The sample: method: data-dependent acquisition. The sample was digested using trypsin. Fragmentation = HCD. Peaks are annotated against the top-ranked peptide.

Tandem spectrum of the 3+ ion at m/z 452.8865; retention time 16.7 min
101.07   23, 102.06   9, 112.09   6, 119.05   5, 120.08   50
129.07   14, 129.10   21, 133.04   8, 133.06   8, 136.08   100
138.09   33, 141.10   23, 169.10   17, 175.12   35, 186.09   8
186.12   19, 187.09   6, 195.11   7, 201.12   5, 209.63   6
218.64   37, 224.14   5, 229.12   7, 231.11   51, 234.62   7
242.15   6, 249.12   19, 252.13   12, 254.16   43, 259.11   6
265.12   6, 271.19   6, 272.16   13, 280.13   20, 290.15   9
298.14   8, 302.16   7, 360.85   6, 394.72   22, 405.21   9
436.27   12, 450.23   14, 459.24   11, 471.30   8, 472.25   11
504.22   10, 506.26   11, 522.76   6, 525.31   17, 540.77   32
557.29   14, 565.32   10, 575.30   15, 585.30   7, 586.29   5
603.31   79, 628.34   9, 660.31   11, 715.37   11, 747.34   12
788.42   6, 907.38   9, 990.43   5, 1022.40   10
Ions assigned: y1 at 175.12; y3 at 405.21; y4 at 506.26; y5 at 603.31; y5 2+ at 302.16; y6 at 788.42; y6 2+ at 394.72; y7 2+ at 459.24; y8 2+ at 540.77; y8 3+ at 360.85; y5-H2O at 585.30; y5-NH3 at 586.29; y7-H2O 2+ at 450.23; b2-H2O at 259.11; a1 at 102.06; a2 at 249.12; Imm-R-NH3 at 112.09; Imm-F at 120.08; Imm-Y at 136.08
Suggested sequence: EFYEK(+57.02)PTTER 90%
Mods: carbamidomethylation on K5; Elemental formula: C60H89N15O21; Error: +1.4 ppm; Matched intensity: 42%; Bond coverage: 7 of 9; Residues the ladder does not order: E1-F2, T8-E9